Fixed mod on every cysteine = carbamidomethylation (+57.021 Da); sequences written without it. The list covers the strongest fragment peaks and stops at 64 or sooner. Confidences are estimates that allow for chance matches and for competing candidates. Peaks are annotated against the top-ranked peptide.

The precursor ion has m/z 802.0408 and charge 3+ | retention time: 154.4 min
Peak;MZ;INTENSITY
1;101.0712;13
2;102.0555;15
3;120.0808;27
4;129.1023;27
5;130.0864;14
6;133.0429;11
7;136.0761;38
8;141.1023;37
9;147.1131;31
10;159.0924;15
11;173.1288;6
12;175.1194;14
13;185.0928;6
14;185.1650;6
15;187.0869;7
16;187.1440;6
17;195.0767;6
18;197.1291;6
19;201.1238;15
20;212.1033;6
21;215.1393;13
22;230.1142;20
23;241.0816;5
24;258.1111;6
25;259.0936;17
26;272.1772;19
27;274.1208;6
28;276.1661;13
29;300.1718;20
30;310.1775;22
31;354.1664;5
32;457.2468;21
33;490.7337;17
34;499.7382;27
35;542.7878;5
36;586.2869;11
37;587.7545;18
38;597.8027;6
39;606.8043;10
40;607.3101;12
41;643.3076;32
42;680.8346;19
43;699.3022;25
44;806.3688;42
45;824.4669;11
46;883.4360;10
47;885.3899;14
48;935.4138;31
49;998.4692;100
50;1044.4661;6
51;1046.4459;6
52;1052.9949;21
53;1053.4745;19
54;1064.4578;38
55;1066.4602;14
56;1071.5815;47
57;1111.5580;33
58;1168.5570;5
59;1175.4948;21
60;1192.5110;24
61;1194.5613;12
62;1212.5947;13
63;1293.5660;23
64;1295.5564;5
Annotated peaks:
- y1 +K, 147.11
- y2 +Y, 310.18
- y3 +F, 457.25
- y4 +E, 586.29
- y5 +G, 643.31
- y6 +Y, 806.37
- y7 +E, 935.41
- y8 +E, 1064.46
- y9 +Q, 1192.51
- y10 +T, 1293.57
- y17++, 1052.99
- b2 +IW, 300.17
- b7, 883.44
- b8 +D, 998.47
- b8++, 499.74
- b9 +I, 1111.56
- b10 +T, 1212.59
- b10++, 606.80
- y1-H2O, 129.10
- y1-NH3, 130.09
- y8-H2O, 1046.45
- y9-NH3, 1175.49
- y9-H2O++, 587.75
- y17-NH3++, 1044.47
- b8-H2O++, 490.73
- b10-H2O++, 597.80
- a2, 272.18
- IT-CO internal, 187.14
- IT-H2O internal, 197.13
- NP internal, 212.10
- IT internal, 215.14
- TQ internal, 230.11
- EE-H2O internal, 241.08
- EE internal, 259.09
- Imm-Q, 101.07
- Imm-E, 102.06
- Imm-F, 120.08
- Imm-Y, 136.08
- Imm-W, 159.09
- b10++ isotope, 607.31
Suggested sequence: IWTRNPDDITQEEYGEFYK (confidence 0.99)
Elemental formula: C109H154N26O36; Monoisotopic mass: 2403.1019 Da; Precursor error: -0.6 ppm; Cleavages seen: 13 of 18; Protein match: Heat shock protein HSP 90-beta (HSP90AB1, P08238); Species: Homo sapiens; Observed mass: 2403.101 Da

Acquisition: The specimen is from Homo sapiens. The sample: material: cell line; strain: OVISE. Fragmentation by HCD.